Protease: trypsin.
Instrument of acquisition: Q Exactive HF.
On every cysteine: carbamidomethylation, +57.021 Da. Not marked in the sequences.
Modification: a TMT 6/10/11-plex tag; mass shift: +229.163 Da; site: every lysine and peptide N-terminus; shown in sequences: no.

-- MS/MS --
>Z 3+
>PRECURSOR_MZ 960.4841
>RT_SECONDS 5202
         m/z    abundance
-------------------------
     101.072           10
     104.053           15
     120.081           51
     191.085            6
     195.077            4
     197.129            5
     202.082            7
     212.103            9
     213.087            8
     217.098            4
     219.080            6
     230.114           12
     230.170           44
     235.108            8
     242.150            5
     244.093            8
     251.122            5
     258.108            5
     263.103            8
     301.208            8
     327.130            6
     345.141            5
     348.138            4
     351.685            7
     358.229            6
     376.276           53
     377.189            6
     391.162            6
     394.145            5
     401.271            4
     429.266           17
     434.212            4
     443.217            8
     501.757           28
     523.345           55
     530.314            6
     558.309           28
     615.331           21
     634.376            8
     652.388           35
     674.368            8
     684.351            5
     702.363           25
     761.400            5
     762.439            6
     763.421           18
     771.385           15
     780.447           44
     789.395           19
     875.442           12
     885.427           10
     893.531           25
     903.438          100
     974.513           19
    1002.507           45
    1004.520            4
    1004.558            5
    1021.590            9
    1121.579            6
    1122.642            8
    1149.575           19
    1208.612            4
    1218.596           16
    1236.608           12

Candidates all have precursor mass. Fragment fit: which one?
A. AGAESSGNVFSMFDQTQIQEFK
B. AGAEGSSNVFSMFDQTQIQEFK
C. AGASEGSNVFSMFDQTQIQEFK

The peptide is AGAEGSSNVFSMFDQTQIQEFK (B). How many b and y ions match? 16 for A, 18 for B and 16 for C.

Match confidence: 99%
Annotation:
- b8, 903.438
- y2, 523.345
- y1, 376.276
- immonium F, 120.081
- b9, 1002.507
- y4, 780.447
- whole tag, 230.170
- y3, 652.388
- b4, 558.309
- b6, 702.363
- y5, 893.531
- b5, 615.331
- a9, 974.513
- b7, 789.395
- b10, 1149.575
- y4-NH3, 763.421
- b3, 429.266
- b11-H2O, 1218.596
- immonium M, 104.053
- b7-H2O, 771.385
- QT internal, 230.114
- a8, 875.442
- b11, 1236.608
- immonium Q, 101.072
- b8-H2O, 885.427
- QT-H2O internal, 212.103
- y6, 1021.590
- FS internal, 235.108
- FD internal, 263.103
- y7, 1122.642
- b1, 301.208
- DQ internal, 244.093
- a6, 674.368
- y3-H2O, 634.376
- SN internal, 202.082
- a4, 530.314
- DQT-H2O internal, 327.130
- y4-H2O, 762.439
- SM internal, 219.080
- b2, 358.229
- FDQ internal, 391.162
- a10, 1121.579
- SM-CO internal, 191.085
- QI internal, 242.150
- a7, 761.400
- QE internal, 258.108
- b6-H2O, 684.351
- y6-NH3, 1004.558
- MFD internal, 394.145
- DQT internal, 345.141
- a3, 401.271
- a11, 1208.612
- FS-H2O internal, 217.098